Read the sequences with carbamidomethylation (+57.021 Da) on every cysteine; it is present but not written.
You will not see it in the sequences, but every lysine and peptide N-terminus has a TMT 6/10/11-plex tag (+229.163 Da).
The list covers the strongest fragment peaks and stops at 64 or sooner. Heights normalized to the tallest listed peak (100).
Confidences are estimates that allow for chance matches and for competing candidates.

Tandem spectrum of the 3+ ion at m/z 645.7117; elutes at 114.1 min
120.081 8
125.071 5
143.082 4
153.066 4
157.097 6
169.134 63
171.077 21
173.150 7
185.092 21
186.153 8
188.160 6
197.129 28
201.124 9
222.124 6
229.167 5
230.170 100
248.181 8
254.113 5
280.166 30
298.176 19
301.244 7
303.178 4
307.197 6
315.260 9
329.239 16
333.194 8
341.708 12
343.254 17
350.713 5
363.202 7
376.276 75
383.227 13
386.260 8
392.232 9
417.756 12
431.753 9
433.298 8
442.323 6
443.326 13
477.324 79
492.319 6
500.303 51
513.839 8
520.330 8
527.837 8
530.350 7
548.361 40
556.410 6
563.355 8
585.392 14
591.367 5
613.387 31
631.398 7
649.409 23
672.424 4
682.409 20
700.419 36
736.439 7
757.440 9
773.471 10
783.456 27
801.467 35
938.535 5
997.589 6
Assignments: {"169.13": "int(PV-CO)", "197.13": "int(PV)", "201.12": "int(LS)", "230.17": "intact tag", "280.17": "int(TPV-H2O)", "298.18": "int(TPV)", "301.24": "a1", "329.24": "b1", "376.28": "y1", "386.26": "b2", "477.32": "y2", "500.30": "b3", "530.35": "y3-H2O", "548.36": "y3", "585.39": "a4", "613.39": "b4", "631.40": "y4-H2O", "649.41": "y4", "672.42": "a5", "682.41": "b5-H2O", "700.42": "b5", "736.44": "y5", "773.47": "a6", "783.46": "b6-H2O", "801.47": "b6", "938.54": "y7", "997.59": "b8"}
Match: VGNLSTPVTTSTATK, 0.99
PTMs: only the fixed ones | Formula: C78[13C]8H149N19[15N]2O28 | Calculated mass: 1934.1090 Da | Precursor mass error: +2.2 ppm | Share of listed intensity explained: 71% | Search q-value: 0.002 | Measured neutral mass: 1934.113 Da | Peptide ends: one end was not made by the enzyme

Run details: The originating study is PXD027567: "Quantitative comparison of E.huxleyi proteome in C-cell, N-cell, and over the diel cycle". organism=Emiliania huxleyi. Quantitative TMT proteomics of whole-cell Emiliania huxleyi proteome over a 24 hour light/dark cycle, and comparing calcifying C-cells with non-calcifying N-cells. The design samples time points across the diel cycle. The proteins were cleaved with trypsin. Spectra were acquired by HCD fragmentation; the instrument was Q Exactive HF.